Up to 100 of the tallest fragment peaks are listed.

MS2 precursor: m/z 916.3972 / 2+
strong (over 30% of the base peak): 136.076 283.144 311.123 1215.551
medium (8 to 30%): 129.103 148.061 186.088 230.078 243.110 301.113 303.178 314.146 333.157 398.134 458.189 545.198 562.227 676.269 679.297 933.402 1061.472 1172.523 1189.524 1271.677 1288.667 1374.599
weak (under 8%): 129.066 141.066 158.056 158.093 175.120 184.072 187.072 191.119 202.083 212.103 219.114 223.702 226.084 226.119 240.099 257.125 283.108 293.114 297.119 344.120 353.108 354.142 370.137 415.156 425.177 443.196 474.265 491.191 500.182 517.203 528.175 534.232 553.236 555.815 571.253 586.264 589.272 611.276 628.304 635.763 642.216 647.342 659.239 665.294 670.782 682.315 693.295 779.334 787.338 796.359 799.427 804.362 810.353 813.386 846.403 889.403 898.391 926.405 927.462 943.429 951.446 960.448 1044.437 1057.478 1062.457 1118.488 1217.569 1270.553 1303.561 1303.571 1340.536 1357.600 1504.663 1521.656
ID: ADNNFNKEQQNAFYE
Confidence: firm
Theoretical neutral mass: 1830.7809 Da; Mass error: -0.6 ppm; Explained intensity: 56%; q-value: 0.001; Protein: Immunoglobulin G-binding protein A (spa, P38507); Location: 154-168; Precursor neutral mass: 1830.780 Da; Termini: one end was not made by the enzyme; Residues the ladder does not order: A1-D2
Peak identities:
148.061	y1
311.123	y2
458.189	y3
1270.553	y10
187.072	b2
301.113	b3
415.156	b4
562.227	b5
676.269	b6
804.362	b7
933.402	b8
1061.472	b9
1189.524	b10
1303.571	b11
1374.599	b12
1521.656	b13
293.114	y2-H2O
283.108	b3-H2O
398.134	b4-NH3
545.198	b5-NH3
659.239	b6-NH3
787.338	b7-NH3
1044.437	b9-NH3
586.264	b10-H2O²⁺
1357.600	b12-NH3
679.297	b12-NH3²⁺
1504.663	b13-NH3
534.232	a5
158.093	internal NA-CO
186.088	internal NA
191.119	internal AF-CO
202.083	internal DN-CO
219.114	internal AF
230.078	internal DN
243.110	internal QN
257.125	internal QQ
314.146	internal QNA
333.157	internal NAF
344.120	internal DNN
491.191	internal DNNF
136.076	imm(Y)

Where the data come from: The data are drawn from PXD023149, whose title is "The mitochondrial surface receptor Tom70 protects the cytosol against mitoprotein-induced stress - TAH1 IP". organism=Saccharomyces cerevisiae. Recorded for this sample: material: cell lysate; extract: GFP-Trap immunoprecipitate. Digested with trypsin. Instrument of acquisition: Q Exactive HF. The peak lists were processed by MaxQuant, which moves fragments of known charge to their 1+ m/z.